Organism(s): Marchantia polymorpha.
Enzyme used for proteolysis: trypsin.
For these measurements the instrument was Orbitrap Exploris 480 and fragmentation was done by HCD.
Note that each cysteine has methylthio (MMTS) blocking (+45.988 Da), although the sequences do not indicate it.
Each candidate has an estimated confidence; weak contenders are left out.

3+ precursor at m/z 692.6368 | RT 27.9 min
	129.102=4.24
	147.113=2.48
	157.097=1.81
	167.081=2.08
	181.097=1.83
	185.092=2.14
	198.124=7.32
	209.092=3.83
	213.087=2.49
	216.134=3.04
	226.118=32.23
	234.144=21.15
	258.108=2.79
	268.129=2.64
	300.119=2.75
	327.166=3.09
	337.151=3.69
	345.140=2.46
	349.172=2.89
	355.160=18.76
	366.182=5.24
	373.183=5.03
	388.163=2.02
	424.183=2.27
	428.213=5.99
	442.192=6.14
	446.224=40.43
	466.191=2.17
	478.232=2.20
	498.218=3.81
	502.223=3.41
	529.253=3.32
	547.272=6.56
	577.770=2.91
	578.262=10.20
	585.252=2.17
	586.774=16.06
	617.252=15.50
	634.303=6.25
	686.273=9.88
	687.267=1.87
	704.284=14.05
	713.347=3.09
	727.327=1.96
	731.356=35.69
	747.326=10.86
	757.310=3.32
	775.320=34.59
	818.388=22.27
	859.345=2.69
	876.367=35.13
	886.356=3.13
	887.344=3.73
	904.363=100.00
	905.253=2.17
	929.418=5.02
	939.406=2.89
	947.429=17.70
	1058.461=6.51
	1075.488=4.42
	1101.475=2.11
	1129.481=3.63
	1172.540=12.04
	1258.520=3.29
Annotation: 904.363 = b8, 446.224 = y4, 731.356 = y7, 876.367 = a8, 775.320 = b7, 226.118 = PQ internal, 818.388 = y8, 234.144 = y2, 355.160 = EPQ internal, 947.429 = y9, 586.774 = y11++, 617.252 = b5, 704.284 = b6, 1172.540 = y11, 747.326 = a7, 578.262 = y11-NH3++, 686.273 = b6-H2O, 198.124 = PQ-CO internal, 547.272 = y5, 1058.461 = y10-NH3, 634.303 = y6, 442.192 = PQES internal, 428.213 = y4-H2O, 366.182 = y7++, 373.183 = b3, 929.418 = y9-H2O, 1075.488 = y10, 129.102 = y1-H2O, 498.218 = PSTPD internal, 887.344 = b8-NH3, 337.151 = EPQ-H2O internal, 1129.481 = b10, 502.223 = b4, 757.310 = b7-H2O, 1258.520 = b11, 886.356 = b8-H2O, 713.347 = y7-H2O, 216.134 = y2-H2O, 577.770 = y11-H2O++, 349.172 = y3, 258.108 = QE internal, 300.119 = PDS internal, 213.087 = PD internal, 147.113 = y1, 345.140 = QES internal, 585.252 = PSTPDS internal, 185.092 = SP internal, 1101.475 = a10, 167.081 = SP-H2O internal, 388.163 = b7++, 157.097 = SP-CO internal
Possible identities:
- RTDEDSAEPQESPSTPDSK	0.99
Monoisotopic mass: 2074.8927 Da
Share of listed intensity explained: 95%
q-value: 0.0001
Stretches of unproven order: R1-D3